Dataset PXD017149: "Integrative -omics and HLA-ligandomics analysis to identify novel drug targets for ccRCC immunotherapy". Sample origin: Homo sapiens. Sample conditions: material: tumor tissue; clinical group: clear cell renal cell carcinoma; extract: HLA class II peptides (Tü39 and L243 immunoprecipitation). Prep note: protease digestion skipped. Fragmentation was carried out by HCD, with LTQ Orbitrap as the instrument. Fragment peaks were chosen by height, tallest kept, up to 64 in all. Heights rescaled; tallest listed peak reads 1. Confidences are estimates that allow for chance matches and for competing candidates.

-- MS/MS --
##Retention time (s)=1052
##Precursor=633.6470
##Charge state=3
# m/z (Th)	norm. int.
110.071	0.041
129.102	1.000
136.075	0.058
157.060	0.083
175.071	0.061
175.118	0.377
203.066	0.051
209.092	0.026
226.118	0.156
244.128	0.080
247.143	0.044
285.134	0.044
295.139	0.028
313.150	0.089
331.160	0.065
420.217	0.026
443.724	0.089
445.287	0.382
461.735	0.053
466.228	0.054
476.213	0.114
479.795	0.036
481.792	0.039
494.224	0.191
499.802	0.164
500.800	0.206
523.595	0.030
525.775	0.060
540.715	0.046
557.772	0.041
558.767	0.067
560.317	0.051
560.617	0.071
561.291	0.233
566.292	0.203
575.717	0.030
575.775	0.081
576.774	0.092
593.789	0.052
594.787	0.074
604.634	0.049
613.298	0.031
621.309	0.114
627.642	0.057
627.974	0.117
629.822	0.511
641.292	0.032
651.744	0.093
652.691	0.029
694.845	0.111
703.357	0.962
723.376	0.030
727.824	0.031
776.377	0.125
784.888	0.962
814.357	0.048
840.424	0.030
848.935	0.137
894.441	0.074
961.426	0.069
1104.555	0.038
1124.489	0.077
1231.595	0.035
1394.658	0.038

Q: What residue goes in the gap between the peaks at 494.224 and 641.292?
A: Taking the difference yields 147.068, in agreement with phenylalanine (F), residue mass 147.068.

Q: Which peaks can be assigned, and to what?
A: 175.118: y1, 445.287: y4, 560.317: y5, 723.376: y6, 894.441: y8, 525.775: y9++, 561.291: y10++, 629.822: y11++, 703.357: y12++, 784.888: y13++, 523.595: y13+++, 848.935: y14++, 566.292: y14+++, 604.634: y15+++, 203.066: b2, 331.160: b3, 494.224: b4, 641.292: b5, 727.824: b12++, 1104.555: y10-NH3, 621.309: y11-NH3++, 694.845: y12-NH3++, 776.377: y13-NH3++, 840.424: y14-NH3++, 313.150: b3-H2O, 476.213: b4-H2O, 175.071: a2, 466.228: a4, 613.298: a5, 627.642: prec-H2O+++, 627.974: prec-NH3+++, 244.128: int DK, 285.134: int FH, 110.071: immonium H, 136.075: immonium Y

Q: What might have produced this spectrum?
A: SDKYFHARGNYDAAKR (99%)